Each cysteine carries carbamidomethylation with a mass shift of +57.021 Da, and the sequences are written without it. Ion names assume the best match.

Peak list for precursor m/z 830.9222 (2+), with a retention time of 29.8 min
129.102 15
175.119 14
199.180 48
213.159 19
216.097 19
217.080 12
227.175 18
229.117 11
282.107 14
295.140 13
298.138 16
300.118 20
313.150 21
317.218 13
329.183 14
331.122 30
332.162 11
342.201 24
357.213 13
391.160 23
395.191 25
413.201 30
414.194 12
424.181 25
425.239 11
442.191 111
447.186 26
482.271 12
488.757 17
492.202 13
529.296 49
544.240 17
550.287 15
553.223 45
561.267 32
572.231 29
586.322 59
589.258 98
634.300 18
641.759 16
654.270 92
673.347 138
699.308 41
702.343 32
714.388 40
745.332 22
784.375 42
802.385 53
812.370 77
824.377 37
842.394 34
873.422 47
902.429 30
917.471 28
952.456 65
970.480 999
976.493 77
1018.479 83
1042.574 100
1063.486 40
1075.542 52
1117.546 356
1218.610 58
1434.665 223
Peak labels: 129.102 (y1-H2O) | 199.180 (a2) | 217.080 (internal DT) | 227.175 (b2) | 229.117 (internal ID) | 298.138 (internal PAE) | 317.218 (y3) | 342.201 (b3) | 425.239 (b4-H2O) | 442.191 (internal PAESG) | 529.296 (y5) | 586.322 (y6) | 673.347 (y7) | 784.375 (y8-H2O) | 802.385 (y8) | 873.422 (y9) | 952.456 (y10-H2O) | 970.480 (y10) | 1075.542 (b10) | 1117.546 (y11) | 1218.610 (y12) | 1434.665 (y14)
Peptide matches:
1. IIDTTFPAESGPDGLK (0.99)
Formula: C74H117N17O26
Monoisotopic mass: 1659.8356 Da
Precursor error: -3.4 ppm
Explained intensity: 64%
Bond coverage: 11 of 15
Measured neutral mass: 1659.830 Da
Residues whose order the peaks leave open: P12-D13, G14-K16

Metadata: The specimen is from Polytomella sp. SAG 198.80. Sample conditions: strain: SAG 198.80; material: cells; medium: HBP medium with butyrate (1 gC/L); time: exponential growth phase. Protease for the digest: trypsin. What were the spectra measured on? Q Exactive HF.